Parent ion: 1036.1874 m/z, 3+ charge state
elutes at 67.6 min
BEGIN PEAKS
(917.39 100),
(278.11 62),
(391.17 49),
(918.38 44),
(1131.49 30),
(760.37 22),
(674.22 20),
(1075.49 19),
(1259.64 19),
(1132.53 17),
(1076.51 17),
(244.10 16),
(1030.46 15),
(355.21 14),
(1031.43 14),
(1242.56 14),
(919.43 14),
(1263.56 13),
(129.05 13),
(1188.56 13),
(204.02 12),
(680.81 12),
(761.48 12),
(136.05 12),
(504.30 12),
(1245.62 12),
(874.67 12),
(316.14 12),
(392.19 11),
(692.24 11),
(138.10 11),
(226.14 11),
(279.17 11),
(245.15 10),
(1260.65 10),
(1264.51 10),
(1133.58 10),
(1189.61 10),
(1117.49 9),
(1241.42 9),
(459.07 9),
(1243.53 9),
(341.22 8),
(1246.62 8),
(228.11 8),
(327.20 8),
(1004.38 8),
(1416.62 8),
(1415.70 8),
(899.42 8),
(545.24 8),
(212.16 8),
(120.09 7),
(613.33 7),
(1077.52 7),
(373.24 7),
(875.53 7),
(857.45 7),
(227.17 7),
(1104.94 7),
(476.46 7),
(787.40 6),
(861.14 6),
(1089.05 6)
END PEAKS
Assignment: YNILPEKEEFPFALGVQTLPQTCDEPK
Assignment confidence: 99%
Lower-ranked matches: n/a
PTMs: none; Molecular formula: C142H216N32O44S; Calculated monoisotopic mass: 3105.5369 Da; Precursor mass error: +1.1 ppm; Intensity explained: 61%; From protein: Alpha-2-macroglobulin (A2M, P01023); Position in protein: 1330-1356; Organism: Homo sapiens
Ions assigned: 120.09 immonium F, 129.05 y1-H2O, 136.05 immonium Y, 226.14 y2-H2O, 244.10 y2, 278.11 b2, 355.21 y3-H2O, 391.17 b3, 392.19 b3 M+1, 504.30 b4, 674.22 y6-H2O, 680.81 b11++, 692.24 y6, 899.42 y8-H2O, 917.39 y8, 918.38 y8 M+1, 1030.46 y9, 1131.49 y10, 1132.53 y10 M+1, 1242.56 y11-NH3, 1243.53 y11-NH3 M+1, 1245.62 b10-H2O, 1259.64 y11, 1260.65 y11 M+1, 1263.56 b10, 1264.51 b10 M+1, 1415.70 y13, 1416.62 y13 M+1

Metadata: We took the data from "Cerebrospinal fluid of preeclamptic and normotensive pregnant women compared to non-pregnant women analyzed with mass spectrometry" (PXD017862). Taxon: Homo sapiens. CSF (1 mL) taken before anesthetic administration, centrifuged within one hour, stored at -80 °C; label-free LC-MS/MS on an Orbitrap Fusion Lumos. Sample conditions: material: cerebrospinal fluid; clinical group: non-pregnant. Proteolytic enzyme: trypsin. Measured on Orbitrap Fusion Lumos (HCD). Fragment masses are of low resolution, good to about 0.5 m/z.